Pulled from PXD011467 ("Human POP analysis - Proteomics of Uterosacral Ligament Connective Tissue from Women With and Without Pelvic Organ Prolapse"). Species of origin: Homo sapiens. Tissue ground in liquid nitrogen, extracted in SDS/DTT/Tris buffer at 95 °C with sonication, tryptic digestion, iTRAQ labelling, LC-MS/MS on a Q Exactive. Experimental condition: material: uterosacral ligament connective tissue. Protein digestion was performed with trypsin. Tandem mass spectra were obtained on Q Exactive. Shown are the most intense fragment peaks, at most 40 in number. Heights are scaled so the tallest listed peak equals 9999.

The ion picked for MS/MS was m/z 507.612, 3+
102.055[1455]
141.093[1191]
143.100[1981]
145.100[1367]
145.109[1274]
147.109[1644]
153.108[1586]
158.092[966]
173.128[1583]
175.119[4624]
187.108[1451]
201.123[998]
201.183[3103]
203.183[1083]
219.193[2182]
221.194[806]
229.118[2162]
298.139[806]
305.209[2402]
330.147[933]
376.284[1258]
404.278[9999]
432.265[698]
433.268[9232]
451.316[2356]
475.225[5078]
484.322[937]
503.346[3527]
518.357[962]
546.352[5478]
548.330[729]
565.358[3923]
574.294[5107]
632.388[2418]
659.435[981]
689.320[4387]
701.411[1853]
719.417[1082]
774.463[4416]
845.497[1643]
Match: [iTRAQ8plex]-VVESLDVGQDR
Conf.: secure, 99%
Modified residues: an iTRAQ 8-plex tag on the N-terminus | Theoretical neutral mass: 1519.8149 Da | Cleavages seen: 8 of 10 | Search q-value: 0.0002 | Protein: Collagen alpha-3(VI) chain (COL6A3, P12111) | Protein's organism: Homo sapiens | Observed mass: 1519.814 Da | Order not fixed by the main ion series: G8-D10
Explained peaks: 102.055: immonium E, 158.092: y1-17, 173.128: internal SL-28, 175.119: y1, 201.123: internal SL, 229.118: internal VE, 305.209: intact tag, 376.284: a1, 404.278: b1, 475.225: y4, 503.346: b2, 574.294: y5, 632.388: b3, 689.320: y6, 701.411: b4-18, 719.417: b4